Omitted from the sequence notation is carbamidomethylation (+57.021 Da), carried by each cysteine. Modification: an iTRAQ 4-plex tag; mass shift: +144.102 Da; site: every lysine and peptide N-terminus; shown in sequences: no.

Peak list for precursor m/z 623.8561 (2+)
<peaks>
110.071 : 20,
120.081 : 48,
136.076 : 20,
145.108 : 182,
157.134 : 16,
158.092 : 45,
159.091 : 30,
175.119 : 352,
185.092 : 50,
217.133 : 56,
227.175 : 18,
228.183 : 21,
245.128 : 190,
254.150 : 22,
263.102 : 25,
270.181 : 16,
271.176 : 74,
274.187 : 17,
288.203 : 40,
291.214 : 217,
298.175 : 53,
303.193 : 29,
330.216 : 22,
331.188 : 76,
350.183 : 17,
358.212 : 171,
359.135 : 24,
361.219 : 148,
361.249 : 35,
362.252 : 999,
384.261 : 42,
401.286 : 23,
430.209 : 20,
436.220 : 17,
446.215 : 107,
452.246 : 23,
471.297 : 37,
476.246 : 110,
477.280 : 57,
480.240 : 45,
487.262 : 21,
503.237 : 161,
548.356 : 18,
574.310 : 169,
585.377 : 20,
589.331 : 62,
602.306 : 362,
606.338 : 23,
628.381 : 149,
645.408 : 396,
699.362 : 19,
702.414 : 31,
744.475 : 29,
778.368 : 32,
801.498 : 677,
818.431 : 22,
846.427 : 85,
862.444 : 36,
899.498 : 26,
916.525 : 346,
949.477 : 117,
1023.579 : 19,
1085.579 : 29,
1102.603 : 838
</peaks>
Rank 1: WDGVPFILR - very strong
Mods: only the fixed ones
Elemental formula: C58[13C]3H91N14[15N]O13
Calculated monoisotopic mass: 1245.6992 Da
Mass error: -1.2 ppm
Intensity explained: 56%
Identified fragments: y7 (801.498); y5 (645.408); b4 (602.306); y1 (175.119); y8 (916.525); int. PF (245.128); intact tag (145.108); int. PFI (358.212); a4 (574.310); b3 (503.237); y5-NH3 (628.381); b2 (446.215); b6 (846.427); b1 (331.188); y2-NH3 (271.176); int. PF-CO (217.133); imm. F (120.081); y1-NH3 (158.092); y3-NH3 (384.261); y2 (288.203); int. PFIL (471.297); imm. W (159.091); a1 (303.193); y6 (744.475); y8-NH3 (899.498); y3 (401.286); a6 (818.431); int. GVP (254.150); b5 (699.362); y4 (548.356); int. IL (227.175)

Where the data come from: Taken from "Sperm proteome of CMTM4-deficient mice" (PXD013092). Sample from Mus musculus. The sample: material: sperm; itraq mix: Cmtm4 knockout and wild type. Proteins were proteolysed with trypsin. Spectra from Q Exactive.